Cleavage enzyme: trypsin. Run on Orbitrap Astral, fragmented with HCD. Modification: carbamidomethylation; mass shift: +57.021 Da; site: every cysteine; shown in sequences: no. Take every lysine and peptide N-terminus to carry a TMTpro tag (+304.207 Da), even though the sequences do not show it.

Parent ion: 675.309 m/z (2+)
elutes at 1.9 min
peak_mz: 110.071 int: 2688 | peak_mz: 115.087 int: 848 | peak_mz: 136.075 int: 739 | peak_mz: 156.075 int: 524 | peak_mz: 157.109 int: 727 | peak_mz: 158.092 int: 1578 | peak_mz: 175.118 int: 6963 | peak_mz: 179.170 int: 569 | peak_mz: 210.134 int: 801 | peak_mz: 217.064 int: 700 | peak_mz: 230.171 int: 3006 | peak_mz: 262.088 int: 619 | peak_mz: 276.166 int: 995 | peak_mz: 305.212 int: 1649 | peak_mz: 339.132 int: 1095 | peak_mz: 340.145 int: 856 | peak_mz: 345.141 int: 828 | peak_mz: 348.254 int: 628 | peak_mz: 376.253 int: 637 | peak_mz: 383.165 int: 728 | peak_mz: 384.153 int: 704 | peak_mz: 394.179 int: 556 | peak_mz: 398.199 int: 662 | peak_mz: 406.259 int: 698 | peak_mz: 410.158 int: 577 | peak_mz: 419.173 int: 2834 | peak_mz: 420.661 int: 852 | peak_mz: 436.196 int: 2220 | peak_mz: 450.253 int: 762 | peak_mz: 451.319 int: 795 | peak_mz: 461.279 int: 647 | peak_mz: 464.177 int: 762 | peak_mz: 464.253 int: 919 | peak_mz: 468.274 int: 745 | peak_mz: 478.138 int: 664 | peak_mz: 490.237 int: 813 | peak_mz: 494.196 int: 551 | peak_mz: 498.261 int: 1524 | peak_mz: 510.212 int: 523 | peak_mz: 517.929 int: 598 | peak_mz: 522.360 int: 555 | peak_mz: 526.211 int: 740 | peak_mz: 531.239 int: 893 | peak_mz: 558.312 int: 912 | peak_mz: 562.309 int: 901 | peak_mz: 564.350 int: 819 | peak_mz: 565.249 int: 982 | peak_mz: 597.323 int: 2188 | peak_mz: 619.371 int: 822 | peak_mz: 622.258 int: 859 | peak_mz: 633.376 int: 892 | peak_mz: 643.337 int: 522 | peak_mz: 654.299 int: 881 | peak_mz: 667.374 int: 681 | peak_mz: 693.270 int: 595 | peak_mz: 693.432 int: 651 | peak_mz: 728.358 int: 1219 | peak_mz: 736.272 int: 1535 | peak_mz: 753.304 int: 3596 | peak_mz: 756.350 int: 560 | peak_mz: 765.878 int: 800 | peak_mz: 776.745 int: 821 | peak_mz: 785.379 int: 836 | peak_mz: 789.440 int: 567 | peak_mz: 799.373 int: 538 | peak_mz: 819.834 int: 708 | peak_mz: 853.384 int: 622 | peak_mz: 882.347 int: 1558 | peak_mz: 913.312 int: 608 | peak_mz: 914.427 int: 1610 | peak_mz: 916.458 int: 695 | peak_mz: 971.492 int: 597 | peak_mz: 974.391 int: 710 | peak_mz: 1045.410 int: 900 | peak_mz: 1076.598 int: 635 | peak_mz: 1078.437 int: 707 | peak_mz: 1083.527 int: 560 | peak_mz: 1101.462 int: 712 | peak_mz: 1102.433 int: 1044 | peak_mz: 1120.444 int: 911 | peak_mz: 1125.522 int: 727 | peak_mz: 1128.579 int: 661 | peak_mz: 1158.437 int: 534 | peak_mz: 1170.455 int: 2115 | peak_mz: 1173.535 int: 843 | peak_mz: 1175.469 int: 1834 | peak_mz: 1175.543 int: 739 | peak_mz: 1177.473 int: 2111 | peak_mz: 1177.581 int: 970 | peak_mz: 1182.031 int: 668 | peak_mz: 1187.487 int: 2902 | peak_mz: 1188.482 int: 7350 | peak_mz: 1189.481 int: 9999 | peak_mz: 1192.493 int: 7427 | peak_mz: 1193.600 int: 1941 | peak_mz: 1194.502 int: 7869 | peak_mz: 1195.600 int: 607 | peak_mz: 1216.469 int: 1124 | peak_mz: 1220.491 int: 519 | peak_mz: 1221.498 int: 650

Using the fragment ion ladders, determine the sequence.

Charge 2+ and m/z 675.309 put the neutral mass of the precursor at 1348.603 Da.

y ions: C-terminus first, starting mass water plus a proton (19.018):
y1 175.118: +156.100 = R
y2 276.166: +101.048 = T
y3 436.196: +160.030 = C(+57.02)
y4 565.249: +129.053 = E
y5 622.258: +57.009 = G
y6 753.304: +131.046 = M
y7 882.347: +129.043 = E
Remaining mass between the last y ion and MH+: 467.26 = Y with the terminal +304.21

Series: b; read from: N-terminus; start: a proton (1.007):
b1 468.274: +467.267 = Y with the terminal +304.21
b2 597.323: +129.049 = E
b3 728.358: +131.035 = M
b4 785.379: +57.021 = G
b5 914.427: +129.048 = E
Gap between the last b ion and the whole peptide (MH+, less water): 417.17 = a gap, not read here

The peptide assignment is YEMGECTR, for which the calculated mass is 1348.608 Da.

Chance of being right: 99%
What each peak is:
- y1, 175.118
- y2, 276.166
- y3, 436.196
- y4, 565.249
- y5, 622.258
- y6, 753.304
- y7, 882.347
- b1, 468.274
- b2, 597.323
- b3, 728.358
- b4, 785.379
- b5, 914.427
- y1-H2O, 157.109
- y1-NH3, 158.092
- y3-NH3, 419.173
- y6-NH3, 736.272
- int MGEC, 478.138
- immonium Y, 136.075
- whole tag, 305.212